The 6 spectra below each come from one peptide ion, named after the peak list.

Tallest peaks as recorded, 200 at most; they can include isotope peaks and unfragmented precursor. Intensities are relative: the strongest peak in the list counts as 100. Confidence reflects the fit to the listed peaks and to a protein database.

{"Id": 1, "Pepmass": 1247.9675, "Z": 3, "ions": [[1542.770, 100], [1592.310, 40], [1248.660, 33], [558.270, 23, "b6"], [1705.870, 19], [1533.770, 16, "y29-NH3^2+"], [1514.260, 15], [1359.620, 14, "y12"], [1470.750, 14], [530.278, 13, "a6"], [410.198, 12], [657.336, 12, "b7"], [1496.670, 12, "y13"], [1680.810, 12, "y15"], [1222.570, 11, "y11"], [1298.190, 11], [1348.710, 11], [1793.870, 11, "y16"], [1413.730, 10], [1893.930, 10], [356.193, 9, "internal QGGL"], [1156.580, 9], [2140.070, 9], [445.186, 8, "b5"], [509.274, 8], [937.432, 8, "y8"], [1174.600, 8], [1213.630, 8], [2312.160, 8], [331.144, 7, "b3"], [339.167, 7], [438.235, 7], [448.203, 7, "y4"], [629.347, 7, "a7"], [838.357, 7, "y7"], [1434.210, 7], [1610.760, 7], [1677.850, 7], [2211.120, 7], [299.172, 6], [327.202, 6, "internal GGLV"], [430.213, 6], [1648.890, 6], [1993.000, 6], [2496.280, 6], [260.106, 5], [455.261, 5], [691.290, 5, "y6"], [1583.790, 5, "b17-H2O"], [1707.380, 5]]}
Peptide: AMQGGLVGSDETVALTAFVVIALHHGLDVFQDDDAK with an M+2 precursor (confidence 85%); or AMQGGLVGSDETVALTAFVVIALHHGLDVFQ(deam)DDDAK with an M+1 precursor (confidence 5%)
Either deamidation, or the instrument picked a heavier isotope.

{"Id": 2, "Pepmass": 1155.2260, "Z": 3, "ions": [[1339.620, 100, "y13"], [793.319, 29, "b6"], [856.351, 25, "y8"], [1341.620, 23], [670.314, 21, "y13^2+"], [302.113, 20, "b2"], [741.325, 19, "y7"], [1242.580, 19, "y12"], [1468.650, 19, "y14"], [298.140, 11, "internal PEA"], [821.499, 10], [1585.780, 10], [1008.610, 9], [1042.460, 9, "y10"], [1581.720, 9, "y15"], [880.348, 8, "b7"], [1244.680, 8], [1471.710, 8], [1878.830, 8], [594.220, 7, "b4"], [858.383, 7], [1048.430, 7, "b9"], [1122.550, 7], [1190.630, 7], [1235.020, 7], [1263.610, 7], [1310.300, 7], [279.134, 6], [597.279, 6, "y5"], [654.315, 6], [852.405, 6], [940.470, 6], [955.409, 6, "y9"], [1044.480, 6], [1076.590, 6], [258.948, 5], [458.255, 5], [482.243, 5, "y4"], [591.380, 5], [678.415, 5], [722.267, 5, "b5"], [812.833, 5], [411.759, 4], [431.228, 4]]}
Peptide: DWYEQASPAPLLVNPEALEPSLSVN(deam)GSDGMFK with an M+1 precursor (confidence 90%)

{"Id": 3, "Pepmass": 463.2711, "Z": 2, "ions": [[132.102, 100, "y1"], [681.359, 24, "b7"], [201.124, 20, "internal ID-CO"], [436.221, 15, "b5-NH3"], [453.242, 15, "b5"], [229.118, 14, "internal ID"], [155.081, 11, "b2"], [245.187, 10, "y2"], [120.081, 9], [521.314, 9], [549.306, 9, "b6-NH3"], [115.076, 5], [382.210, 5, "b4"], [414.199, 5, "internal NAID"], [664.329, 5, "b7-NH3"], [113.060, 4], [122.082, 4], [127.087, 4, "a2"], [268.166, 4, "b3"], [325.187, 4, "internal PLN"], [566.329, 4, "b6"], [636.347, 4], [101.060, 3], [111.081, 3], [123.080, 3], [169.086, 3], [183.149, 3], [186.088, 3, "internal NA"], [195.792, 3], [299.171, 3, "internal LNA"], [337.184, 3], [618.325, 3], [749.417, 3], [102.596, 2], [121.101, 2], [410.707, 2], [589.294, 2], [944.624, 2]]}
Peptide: GPLNAIDLL (confidence 99%)

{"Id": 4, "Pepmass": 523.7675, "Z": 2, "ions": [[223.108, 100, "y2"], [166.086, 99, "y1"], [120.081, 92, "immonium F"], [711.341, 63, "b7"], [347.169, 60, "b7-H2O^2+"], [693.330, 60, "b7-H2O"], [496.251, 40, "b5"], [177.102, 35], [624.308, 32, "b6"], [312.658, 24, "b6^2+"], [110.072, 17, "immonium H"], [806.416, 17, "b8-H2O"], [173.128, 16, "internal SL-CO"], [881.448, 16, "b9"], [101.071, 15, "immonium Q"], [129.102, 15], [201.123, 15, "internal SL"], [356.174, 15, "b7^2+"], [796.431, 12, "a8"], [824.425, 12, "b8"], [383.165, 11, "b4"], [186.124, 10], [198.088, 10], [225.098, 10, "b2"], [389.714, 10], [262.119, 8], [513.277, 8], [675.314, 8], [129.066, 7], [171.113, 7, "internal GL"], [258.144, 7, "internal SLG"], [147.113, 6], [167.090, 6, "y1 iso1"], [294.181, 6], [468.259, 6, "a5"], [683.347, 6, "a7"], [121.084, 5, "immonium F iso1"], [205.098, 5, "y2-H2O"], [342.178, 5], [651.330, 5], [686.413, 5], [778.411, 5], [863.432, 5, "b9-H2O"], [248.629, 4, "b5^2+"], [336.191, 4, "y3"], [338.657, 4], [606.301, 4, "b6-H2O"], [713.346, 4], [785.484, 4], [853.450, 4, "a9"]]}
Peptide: HSTGLQSLGF (confidence 99%)

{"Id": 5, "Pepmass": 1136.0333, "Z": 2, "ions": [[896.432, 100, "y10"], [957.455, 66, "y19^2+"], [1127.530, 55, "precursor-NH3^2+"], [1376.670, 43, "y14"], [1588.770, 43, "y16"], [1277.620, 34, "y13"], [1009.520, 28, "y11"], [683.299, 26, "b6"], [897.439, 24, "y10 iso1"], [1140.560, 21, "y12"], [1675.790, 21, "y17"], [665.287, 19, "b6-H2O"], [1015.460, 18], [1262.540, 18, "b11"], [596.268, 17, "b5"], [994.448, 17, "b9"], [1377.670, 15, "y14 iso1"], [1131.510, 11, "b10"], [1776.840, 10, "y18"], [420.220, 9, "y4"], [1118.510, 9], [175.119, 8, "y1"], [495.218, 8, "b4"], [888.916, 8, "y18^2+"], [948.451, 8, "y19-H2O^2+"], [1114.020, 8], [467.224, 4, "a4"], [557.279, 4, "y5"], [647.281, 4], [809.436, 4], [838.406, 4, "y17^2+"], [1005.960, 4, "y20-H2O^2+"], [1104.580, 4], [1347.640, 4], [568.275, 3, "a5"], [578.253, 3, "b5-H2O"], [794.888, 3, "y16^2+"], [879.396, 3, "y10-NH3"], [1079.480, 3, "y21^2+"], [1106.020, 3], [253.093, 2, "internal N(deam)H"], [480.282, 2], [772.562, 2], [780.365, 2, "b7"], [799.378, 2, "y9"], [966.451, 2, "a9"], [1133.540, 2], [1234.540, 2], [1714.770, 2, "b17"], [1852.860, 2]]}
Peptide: LEN(deam)HTSPDVHMLPGGGAHGSTR (confidence 98%)

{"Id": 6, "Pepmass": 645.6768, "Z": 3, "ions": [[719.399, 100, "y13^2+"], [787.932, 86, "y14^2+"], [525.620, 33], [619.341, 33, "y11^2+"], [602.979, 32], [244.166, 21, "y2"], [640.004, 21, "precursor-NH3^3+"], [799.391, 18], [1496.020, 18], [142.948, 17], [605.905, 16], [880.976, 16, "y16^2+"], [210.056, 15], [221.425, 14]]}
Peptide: SSSVHSIPSTANRPNRPK (confidence 90%)

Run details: Material from Mus musculus was analysed. Protease for the digest: trypsin. The measurements were made on Q Exactive.